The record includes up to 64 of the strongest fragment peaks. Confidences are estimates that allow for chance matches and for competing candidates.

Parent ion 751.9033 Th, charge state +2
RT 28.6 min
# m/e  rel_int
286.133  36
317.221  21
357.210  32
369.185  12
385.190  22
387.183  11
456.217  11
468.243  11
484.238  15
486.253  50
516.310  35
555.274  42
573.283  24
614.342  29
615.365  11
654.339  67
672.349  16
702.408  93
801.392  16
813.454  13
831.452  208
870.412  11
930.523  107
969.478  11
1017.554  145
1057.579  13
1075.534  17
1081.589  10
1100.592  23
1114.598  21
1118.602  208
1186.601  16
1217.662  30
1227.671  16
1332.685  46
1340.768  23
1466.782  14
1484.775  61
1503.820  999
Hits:
- AVDVTSVESVQALGK 0.99
Modified residues: none
Calculated mass: 1501.7988 Da
Matched intensity: 48%
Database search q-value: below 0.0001
Protein match: Uncharacterized protein (PDIGIT_LOCUS15170, A0A9W4UV03)
Protein positions: 176-190
Residues whose order the peaks leave open: A1-V2, S9-V10, Q11-A12, L13-K15
Peak annotations:
m/z 317.221: y3
m/z 516.310: y5
m/z 702.408: y7
m/z 831.452: y8
m/z 930.523: y9
m/z 1017.554: y10
m/z 1118.602: y11
m/z 1217.662: y12
m/z 1332.685: y13
m/z 286.133: b3
m/z 486.253: b5
m/z 573.283: b6
m/z 672.349: b7
m/z 801.392: b8
m/z 1186.601: b12
m/z 813.454: y8-H2O
m/z 1100.592: y11-H2O
m/z 468.243: b5-H2O
m/z 555.274: b6-H2O
m/z 654.339: b7-H2O
m/z 870.412: b9-H2O
m/z 969.478: b10-H2O

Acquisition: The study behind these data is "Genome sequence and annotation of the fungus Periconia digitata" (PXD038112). The specimen is from Periconia digitata. Experimental condition: strain: Y3 (CNCM I-4278); material: mycelium. Protein digestion was performed with trypsin. MS/MS acquired on timsTOF Pro.